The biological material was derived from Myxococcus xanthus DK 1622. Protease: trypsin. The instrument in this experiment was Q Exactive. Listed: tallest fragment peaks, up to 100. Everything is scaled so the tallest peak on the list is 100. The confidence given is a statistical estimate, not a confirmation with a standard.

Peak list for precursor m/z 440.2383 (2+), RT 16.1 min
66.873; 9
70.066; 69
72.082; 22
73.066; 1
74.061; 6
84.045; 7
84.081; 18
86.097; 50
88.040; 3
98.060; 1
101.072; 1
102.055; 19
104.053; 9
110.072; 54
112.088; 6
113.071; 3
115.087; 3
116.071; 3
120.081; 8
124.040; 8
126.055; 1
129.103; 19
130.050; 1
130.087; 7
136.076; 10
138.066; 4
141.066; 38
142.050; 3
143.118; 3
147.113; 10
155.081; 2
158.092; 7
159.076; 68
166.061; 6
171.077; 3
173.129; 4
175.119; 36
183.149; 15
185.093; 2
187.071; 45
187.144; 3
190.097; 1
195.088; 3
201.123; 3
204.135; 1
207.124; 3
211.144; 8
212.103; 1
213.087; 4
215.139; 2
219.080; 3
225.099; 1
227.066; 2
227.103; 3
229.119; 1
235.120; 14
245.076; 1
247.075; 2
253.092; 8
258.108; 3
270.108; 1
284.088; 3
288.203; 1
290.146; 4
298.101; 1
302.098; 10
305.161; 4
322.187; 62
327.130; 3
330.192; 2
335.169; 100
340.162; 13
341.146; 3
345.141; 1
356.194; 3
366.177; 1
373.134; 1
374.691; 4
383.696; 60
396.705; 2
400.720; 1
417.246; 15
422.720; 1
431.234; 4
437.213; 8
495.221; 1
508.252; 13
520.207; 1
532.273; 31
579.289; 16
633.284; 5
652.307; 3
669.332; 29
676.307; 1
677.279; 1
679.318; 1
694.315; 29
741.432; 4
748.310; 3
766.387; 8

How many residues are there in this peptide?
7 amino acid residues.

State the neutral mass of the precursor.
The neutral mass is 878.462 Da, from (m/z − 1.00728) × 2.

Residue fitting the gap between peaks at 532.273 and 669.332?
Difference 137.059, in line with histidine (H) (residue mass 137.059).

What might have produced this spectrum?
LPHDLER [firm]

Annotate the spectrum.
  70.066 imm(P)
  84.045 imm(E-18)
  86.097 imm(L/I)
  88.040 imm(D)
  102.055 imm(E)
  110.072 imm(H)
  112.088 imm(R-17)
  158.092 y1-17
  175.119 y1
  183.149 a2
  201.123 internal-DL-28
  207.124 internal-PH-28
  211.144 b2
  225.099 internal-HD-28
  229.119 internal-DL
  235.120 internal-PH
  253.092 internal-HD
  330.192 b3-18
  335.169 y5^2
  366.177 internal-HDL
  374.691 y6-18^2
  383.696 y6^2
  417.246 y3
  431.234 parent-18^2
  495.221 internal-HDLE
  532.273 y4
  652.307 y5-17
  669.332 y5
  766.387 y6

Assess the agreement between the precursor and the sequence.
+1.2 ppm, based on a calculated m/z of 440.2378.

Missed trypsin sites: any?
It has none.

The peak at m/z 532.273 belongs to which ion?
At m/z 532.273 the ion is y4, which denotes the last 4 residues (DLER), charge 1+.